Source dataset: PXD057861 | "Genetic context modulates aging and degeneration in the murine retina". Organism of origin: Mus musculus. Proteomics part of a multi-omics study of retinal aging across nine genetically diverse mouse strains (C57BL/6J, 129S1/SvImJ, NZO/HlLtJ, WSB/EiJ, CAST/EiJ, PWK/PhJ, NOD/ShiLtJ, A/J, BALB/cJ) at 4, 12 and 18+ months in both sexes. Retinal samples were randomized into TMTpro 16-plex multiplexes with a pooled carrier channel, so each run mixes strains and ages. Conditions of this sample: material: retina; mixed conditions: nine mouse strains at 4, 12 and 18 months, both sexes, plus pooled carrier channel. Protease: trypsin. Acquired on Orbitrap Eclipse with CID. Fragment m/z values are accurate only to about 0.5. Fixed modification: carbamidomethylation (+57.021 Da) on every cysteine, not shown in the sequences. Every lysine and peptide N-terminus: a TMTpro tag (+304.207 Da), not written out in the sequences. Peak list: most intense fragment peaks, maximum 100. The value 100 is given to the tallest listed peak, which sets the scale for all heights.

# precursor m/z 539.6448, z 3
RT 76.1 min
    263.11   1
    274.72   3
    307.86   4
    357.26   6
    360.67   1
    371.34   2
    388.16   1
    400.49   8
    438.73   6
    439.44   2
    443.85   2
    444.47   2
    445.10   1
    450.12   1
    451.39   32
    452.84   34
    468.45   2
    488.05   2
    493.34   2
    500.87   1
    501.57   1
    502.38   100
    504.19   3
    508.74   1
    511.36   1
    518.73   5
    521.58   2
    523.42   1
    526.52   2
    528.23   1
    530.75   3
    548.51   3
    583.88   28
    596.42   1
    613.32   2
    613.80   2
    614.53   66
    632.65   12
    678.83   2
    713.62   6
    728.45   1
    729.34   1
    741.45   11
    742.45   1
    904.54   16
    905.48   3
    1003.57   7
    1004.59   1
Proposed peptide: SYSVYVYK
Probability: 0.99
Mods: only the fixed ones
Error: +1.2 ppm
Bonds covered: 4 of 7
Peptide ends: one end was not made by the enzyme
Residues the ladder does not order: S1-V4
Peak assignments:
- y2^2, 307.86
- y3^2, 357.26
- y4^2, 438.73
- y1, 451.39
- b5^2, 452.84
- b6^2, 502.38
- b7^2, 583.88
- y2, 614.53
- y3, 713.62
- b4, 741.45
- b4 isotope, 742.45
- b5, 904.54
- b5 isotope, 905.48
- b6, 1003.57
- b6 isotope, 1004.59